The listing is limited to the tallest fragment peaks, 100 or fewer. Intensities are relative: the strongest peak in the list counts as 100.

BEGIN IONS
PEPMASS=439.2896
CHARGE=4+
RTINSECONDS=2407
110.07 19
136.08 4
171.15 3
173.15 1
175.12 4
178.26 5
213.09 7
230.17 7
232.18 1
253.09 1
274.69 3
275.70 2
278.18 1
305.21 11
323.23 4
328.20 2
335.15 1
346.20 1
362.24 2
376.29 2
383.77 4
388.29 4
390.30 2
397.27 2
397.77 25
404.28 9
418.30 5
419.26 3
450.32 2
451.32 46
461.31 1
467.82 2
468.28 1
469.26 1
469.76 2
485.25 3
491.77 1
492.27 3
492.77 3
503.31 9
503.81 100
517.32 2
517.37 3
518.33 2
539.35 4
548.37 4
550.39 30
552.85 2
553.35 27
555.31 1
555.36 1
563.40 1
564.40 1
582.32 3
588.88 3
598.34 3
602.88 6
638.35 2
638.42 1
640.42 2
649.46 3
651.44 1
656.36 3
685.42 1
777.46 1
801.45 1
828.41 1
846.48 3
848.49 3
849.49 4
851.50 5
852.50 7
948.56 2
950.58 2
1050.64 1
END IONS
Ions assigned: {"y1 +K(+304.21)": 451.32, "y2 +V": 550.39, "y2^2": 275.70, "y3 +V": 649.46, "b1 +(+304.21)-G": 362.24, "b2^2 +K(+304.21)": 397.77, "b4^2 +PD": 503.81, "b5^2 +V": 553.35, "b6^2 +V": 602.88, "internal-PD": 213.09, "intact tag": 305.21}
Likeliest peptide: (+304.21)-GK(+304.21)PDVVVK(+304.21) (confidence 99%)
Elemental formula: C62[13C]21H143N13[15N]6O20
Explained intensity: 58%
Cleavages seen: 6 of 7
Taxon: Mus musculus
Neutral mass: 1753.129 Da
Stretches of unproven order: P3-D4

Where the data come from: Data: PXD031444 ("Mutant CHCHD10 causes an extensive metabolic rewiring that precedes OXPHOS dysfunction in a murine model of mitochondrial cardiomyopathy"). Origin (species): Mus musculus. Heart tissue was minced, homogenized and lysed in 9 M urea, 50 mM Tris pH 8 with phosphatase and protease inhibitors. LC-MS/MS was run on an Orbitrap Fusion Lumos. Sample conditions: material: heart. Proteolytic enzyme: trypsin. The fragmentation method was HCD, and the measurements were made on Orbitrap Fusion Lumos.